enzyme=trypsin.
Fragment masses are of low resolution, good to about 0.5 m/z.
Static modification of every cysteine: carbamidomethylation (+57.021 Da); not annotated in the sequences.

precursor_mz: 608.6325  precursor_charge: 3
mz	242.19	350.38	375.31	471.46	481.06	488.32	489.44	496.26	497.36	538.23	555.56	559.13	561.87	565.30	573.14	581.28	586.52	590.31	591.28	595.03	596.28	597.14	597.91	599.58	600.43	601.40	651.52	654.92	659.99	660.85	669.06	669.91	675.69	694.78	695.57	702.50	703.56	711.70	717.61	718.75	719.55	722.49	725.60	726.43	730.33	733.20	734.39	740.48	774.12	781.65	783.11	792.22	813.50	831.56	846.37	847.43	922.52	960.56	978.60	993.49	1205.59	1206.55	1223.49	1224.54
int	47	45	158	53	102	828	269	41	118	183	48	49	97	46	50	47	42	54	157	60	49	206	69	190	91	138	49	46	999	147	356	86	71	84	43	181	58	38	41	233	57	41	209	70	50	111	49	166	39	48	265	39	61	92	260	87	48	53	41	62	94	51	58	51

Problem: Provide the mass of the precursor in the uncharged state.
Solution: (m/z − 1.00728) × 3 = 1822.876 Da.

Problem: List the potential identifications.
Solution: LQESCDIFETIINNK (prob. 0.99)

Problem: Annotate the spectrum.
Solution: 242.19 b2 | 375.31 y3 | 481.06 y8-H2O++ | 488.32 y4 | 489.44 y4 isotope | 497.36 b8++ | 561.87 b9++ | 601.40 y5 | 659.99 b11-H2O++ | 669.06 b11++ | 702.50 y6 | 703.56 y6 isotope | 725.60 b12++ | 733.20 b6 | 734.39 b6 isotope | 813.50 y7-H2O | 831.56 y7 | 846.37 b7 | 847.43 b7 isotope | 960.56 y8-H2O | 978.60 y8 | 993.49 b8 | 1205.59 b10-H2O | 1223.49 b10 | 1224.54 b10 isotope

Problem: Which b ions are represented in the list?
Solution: b2, b6, b7, b8, b9, b10, b11 and b12.

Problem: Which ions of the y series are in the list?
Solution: y3, y4, y5, y6, y7 and y8.